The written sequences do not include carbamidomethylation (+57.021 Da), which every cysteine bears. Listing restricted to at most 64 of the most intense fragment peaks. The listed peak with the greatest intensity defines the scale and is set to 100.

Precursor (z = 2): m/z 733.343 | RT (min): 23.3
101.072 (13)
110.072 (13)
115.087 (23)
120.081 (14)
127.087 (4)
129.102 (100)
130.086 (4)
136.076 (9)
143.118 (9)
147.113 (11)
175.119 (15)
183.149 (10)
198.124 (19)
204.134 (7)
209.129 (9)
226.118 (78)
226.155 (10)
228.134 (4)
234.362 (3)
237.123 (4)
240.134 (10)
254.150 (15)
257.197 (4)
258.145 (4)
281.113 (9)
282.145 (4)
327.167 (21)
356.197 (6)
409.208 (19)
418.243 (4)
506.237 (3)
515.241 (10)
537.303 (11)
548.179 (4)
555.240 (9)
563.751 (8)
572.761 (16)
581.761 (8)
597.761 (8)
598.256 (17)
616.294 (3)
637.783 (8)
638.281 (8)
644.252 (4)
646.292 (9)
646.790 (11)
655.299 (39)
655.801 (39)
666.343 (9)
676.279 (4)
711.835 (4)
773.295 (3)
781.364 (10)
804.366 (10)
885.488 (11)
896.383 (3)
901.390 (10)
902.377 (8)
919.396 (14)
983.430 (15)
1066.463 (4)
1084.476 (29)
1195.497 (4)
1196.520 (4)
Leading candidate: [Carbamyl]-LPQTSDDEKKDF
Confidence: 0.99
PTMs: carbamylation on the N-terminus | Elemental formula: C62H96N16O25 | Intensity explained: 64% | Protein match: SRA stem-loop-interacting RNA-binding protein, mitochondrial (SLIRP, Q9GZT3) | Taxon: Homo sapiens | Stretches of unproven order: S5-D6, D11-F12
Labelled peaks:
101.072 (13) (Imm-Q)
110.072 (13) (?)
115.087 (23) (?)
120.081 (14) (Imm-F)
127.087 (4) (?)
129.102 (100) (a1)
130.086 (4) (?)
136.076 (9) (?)
143.118 (9) (?)
147.113 (11) (?)
175.119 (15) (?)
183.149 (10) (?)
198.124 (19) (int(PQ-CO))
204.134 (7) (?)
209.129 (9) (?)
226.118 (78) (int(PQ))
226.155 (10) (a2)
228.134 (4) (?)
234.362 (3) (?)
237.123 (4) (?)
240.134 (10) (int(EK-H2O))
254.150 (15) (b2)
257.197 (4) (int(KK))
258.145 (4) (int(EK))
281.113 (9) (y2)
282.145 (4) (?)
327.167 (21) (int(PQT))
356.197 (6) (?)
409.208 (19) (y3)
418.243 (4) (?)
506.237 (3) (?)
515.241 (10) (?)
537.303 (11) (y4)
548.179 (4) (?)
555.240 (9) (?)
563.751 (8) (?)
572.761 (16) (?)
581.761 (8) (?)
597.761 (8) (y10-H2O^2)
598.256 (17) (y10-NH3^2)
616.294 (3) (?)
637.783 (8) (?)
638.281 (8) (?)
644.252 (4) (int(PQTSDD))
646.292 (9) (y11-H2O^2)
646.790 (11) (y11-NH3^2)
655.299 (39) (y11^2)
655.801 (39) (y11^2 M+1)
666.343 (9) (y5)
676.279 (4) (?)
711.835 (4) (?)
773.295 (3) (?)
781.364 (10) (y6)
804.366 (10) (?)
885.488 (11) (?)
896.383 (3) (?)
901.390 (10) (?)
902.377 (8) (?)
919.396 (14) (?)
983.430 (15) (y8)
1066.463 (4) (y9-H2O)
1084.476 (29) (y9)
1195.497 (4) (?)
1196.520 (4) (?)

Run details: Organism of origin: Homo sapiens. Experimental condition: material: lung tissue; clinical group: lung squamous cell carcinoma tumor; method: label-free LC-MS/MS, Q Exactive, basic reversed-phase fractionation; fraction: bRPLC fraction 08. The technique used to fragment the peptides was HCD.